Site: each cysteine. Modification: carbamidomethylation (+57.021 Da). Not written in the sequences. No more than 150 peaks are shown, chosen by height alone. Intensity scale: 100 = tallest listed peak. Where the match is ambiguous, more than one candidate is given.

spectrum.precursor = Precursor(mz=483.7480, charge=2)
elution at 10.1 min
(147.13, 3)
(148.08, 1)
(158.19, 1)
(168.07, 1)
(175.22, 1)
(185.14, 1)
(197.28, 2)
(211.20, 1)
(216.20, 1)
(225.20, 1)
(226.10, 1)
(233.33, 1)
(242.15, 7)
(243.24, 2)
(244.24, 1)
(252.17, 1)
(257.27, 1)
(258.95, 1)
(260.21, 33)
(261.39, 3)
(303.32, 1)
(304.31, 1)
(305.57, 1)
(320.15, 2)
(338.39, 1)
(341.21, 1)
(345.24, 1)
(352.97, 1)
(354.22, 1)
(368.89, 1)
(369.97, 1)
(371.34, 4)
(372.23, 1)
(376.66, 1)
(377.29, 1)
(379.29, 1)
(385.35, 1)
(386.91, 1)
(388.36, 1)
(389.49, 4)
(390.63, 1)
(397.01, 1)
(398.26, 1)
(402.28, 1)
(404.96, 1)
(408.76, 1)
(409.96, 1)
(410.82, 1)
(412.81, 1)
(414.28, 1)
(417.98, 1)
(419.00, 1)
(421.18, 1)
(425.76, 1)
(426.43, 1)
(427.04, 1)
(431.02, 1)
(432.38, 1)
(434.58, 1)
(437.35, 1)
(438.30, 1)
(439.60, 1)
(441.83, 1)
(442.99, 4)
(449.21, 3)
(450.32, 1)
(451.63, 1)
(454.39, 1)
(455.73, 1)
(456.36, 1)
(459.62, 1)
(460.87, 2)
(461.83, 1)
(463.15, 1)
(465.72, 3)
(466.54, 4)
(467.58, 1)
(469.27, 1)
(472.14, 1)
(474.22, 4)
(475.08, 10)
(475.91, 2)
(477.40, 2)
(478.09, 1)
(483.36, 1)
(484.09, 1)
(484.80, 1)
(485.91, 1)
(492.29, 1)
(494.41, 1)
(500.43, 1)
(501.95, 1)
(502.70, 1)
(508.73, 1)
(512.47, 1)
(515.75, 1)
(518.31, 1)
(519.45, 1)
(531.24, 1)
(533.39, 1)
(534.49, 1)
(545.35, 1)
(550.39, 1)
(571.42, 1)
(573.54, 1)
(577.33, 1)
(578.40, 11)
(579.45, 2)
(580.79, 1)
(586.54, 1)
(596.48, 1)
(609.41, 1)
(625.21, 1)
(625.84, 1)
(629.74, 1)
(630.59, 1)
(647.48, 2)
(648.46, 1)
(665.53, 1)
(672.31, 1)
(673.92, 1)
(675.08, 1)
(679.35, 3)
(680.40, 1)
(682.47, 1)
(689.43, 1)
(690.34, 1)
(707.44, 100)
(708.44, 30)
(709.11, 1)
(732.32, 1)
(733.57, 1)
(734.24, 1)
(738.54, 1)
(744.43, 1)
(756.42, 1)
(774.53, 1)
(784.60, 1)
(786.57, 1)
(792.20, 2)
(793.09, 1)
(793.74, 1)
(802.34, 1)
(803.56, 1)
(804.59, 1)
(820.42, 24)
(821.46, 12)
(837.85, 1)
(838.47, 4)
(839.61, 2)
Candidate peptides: {"YREEELK": "98%"}
Calculated mass: 965.4818 Da | Bonds covered: 5 of 6 | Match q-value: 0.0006 | Observed mass: 965.481 Da | Termini: one end was not made by the enzyme | Residues the ladder does not order: Y1-R2
Ion assignments: 147.13 is y1; 242.15 is y2-H2O; 260.21 is y2; 371.34 is y3-H2O; 372.23 is y3-H2O M+1; 389.49 is y3; 390.63 is y3 M+1; 449.21 is b3; 450.32 is b3 M+1; 475.08 is precursor-H2O²⁺; 578.40 is b4; 579.45 is b4 M+1; 647.48 is y5; 648.46 is y5 M+1; 679.35 is a5; 707.44 is b5; 708.44 is b5 M+1; 820.42 is b6; 821.46 is b6 M+1

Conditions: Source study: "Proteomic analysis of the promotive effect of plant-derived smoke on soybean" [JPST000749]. Protein extraction and digestion followed by LC-MS/MS on an LTQ Orbitrap. The sample: organism: Glycine max (soybean). For digestion, trypsin was used. Acquired on LTQ Orbitrap. Fragments were measured at unit resolution, so match them within 0.5 m/z.